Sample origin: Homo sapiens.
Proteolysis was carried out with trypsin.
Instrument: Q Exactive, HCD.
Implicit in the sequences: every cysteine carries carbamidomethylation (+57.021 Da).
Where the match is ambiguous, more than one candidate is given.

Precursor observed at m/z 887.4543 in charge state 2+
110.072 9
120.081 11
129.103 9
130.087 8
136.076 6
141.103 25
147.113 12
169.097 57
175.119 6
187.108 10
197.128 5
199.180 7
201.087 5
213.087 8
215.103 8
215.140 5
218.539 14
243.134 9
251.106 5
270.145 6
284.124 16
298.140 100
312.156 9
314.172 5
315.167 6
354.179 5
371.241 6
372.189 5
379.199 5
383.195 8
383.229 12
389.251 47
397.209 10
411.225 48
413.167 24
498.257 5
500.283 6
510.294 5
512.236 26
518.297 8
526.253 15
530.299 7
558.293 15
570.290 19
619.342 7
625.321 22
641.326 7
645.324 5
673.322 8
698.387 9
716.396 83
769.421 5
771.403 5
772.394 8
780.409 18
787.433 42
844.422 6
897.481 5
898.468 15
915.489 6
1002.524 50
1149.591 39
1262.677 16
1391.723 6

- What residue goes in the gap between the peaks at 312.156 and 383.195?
  Spacing 71.039 -> alanine (A), residue mass 71.037.

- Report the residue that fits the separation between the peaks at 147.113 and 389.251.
  The step is 242.138; lysine (K) with a diglycine remnant of ubiquitin has residue mass 242.138 and matches it.

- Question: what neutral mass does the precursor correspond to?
  Computed: 1772.894 Da. Method: (m/z − 1.00728) × 2.

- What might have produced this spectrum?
  VDPAELFSQAPTEK[+114.0429]K
Conf.: 0.99

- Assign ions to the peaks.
  147.11 -> y1 | 389.25 -> y2 | 518.30 -> y3 | 619.34 -> y4 | 716.40 -> y5 | 787.43 -> y6 | 915.49 -> y7 | 1002.52 -> y8 | 1149.59 -> y9 | 1262.68 -> y10 | 1391.72 -> y11 | 780.41 -> y13^2 | 215.10 -> b2 | 312.16 -> b3 | 383.20 -> b4 | 512.24 -> b5 | 625.32 -> b6 | 772.39 -> b7 | 129.10 -> y1-H2O | 130.09 -> y1-NH3 | 371.24 -> y2-H2O | 500.28 -> y3-H2O | 698.39 -> y5-H2O | 769.42 -> y6-H2O | 897.48 -> y7-H2O | 898.47 -> y7-NH3 | 771.40 -> y13-H2O^2 | 187.11 -> a2 | 141.10 -> internal-PA-CO | 169.10 -> internal-PA | 201.09 -> internal-AE | 213.09 -> internal-DP | 215.14 -> internal-EL-CO | 243.13 -> internal-EL | 270.15 -> internal-APT | 284.12 -> internal-DPA | 298.14 -> internal-PAE | 314.17 -> internal-AEL | 354.18 -> internal-EK[+114.0429]-H2O | 372.19 -> internal-EK[+114.0429] | 411.23 -> internal-PAEL | 413.17 -> internal-DPAE | 558.29 -> internal-PAELF | 570.29 -> internal-PTEK[+114.0429] | 645.32 -> internal-PAELFS | 120.08 -> F immonium

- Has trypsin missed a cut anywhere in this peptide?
  There are none.

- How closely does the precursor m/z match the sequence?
  Calculated m/z 887.4545 implies an error of -0.2 ppm.